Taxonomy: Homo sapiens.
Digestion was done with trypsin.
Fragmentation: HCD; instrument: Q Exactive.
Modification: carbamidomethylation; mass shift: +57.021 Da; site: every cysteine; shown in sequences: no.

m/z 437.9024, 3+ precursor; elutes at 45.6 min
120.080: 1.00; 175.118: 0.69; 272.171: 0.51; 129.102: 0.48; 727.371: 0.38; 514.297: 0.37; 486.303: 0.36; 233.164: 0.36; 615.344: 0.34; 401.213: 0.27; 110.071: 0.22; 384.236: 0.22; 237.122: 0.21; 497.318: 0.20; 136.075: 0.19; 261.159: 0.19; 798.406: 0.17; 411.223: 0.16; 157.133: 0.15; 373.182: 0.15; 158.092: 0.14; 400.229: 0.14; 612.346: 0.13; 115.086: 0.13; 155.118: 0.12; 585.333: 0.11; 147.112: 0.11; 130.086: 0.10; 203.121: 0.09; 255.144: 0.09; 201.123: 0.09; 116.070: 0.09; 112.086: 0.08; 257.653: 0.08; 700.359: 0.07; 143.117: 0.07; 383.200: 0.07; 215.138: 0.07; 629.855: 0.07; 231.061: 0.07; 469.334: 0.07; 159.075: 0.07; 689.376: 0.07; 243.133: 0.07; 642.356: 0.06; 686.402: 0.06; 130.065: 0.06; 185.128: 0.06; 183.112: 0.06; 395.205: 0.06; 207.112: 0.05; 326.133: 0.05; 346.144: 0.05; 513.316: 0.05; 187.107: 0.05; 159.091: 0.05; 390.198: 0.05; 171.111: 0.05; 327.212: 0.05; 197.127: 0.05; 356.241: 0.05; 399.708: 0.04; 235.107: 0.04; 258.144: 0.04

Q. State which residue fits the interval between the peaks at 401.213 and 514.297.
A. The step is 113.084; leucine or isoleucine (L/I) has residue mass 113.084 and matches it.

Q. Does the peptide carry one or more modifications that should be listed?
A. No, nothing to report.

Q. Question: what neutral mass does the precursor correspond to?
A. The expression (m/z − 1.00728) × 3 evaluates to 1310.685 Da.

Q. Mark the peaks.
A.
ion	m/z
y1	175.12
y2	272.17
y3	401.21
y4	514.30
y4(2+)	257.65
y5	585.33
y6	700.36
b3	327.21
b4	384.24
b5	497.32
b6	612.35
b7	727.37
b8	798.41
b8(2+)	399.71
y1-NH3	158.09
y2-NH3	255.14
y3-H2O	383.20
a4	356.24
internal-ALEP	411.22
R-NH3 immonium	112.09

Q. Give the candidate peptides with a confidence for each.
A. RGLGLDDALEPR
ID confidence: 99%

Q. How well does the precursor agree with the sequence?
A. Theoretical m/z = 437.9054, thus error = -6.8 ppm.